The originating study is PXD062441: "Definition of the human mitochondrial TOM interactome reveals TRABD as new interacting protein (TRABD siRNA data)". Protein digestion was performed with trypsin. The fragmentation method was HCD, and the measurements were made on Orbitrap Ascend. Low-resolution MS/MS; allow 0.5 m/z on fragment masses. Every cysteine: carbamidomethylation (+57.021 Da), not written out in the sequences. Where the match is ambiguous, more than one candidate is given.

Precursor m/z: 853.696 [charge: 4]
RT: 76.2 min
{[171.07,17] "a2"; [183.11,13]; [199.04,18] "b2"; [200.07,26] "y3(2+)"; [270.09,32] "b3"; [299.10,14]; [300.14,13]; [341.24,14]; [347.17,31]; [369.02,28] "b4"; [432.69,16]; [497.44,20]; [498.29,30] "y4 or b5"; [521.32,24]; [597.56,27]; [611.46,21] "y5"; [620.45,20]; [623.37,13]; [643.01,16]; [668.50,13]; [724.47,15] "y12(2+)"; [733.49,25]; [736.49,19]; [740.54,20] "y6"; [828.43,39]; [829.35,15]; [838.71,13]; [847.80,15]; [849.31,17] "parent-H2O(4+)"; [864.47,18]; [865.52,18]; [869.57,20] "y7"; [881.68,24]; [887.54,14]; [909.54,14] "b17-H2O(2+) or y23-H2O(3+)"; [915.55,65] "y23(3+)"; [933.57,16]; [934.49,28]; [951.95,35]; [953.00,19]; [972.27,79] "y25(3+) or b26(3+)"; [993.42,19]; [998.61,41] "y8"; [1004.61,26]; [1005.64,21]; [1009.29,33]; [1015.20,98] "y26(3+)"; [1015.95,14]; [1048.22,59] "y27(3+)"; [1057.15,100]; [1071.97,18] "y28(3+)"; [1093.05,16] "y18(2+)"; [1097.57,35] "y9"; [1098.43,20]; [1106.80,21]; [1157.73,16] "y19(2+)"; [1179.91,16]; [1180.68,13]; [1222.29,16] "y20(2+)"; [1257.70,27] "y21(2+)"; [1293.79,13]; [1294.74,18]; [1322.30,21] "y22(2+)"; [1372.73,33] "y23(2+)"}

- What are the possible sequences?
  #1 TPAVEGLTEAEEEELR[Label:13C(6)15N(4)]AELTK[Label:13C(6)15N(2)]VEEEIVTLR[Label:13C(6)15N(4)]	99%

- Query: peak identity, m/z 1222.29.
  m/z 1222.29 is due to y20(2+), that is, the last 20 residues (EEEELRAELTKVEEEIVTLR), charge 2+.

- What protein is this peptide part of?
  Tumor protein D54 (TPD52L2, O43399), residues 35 to 64.

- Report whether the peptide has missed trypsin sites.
  No missed sites.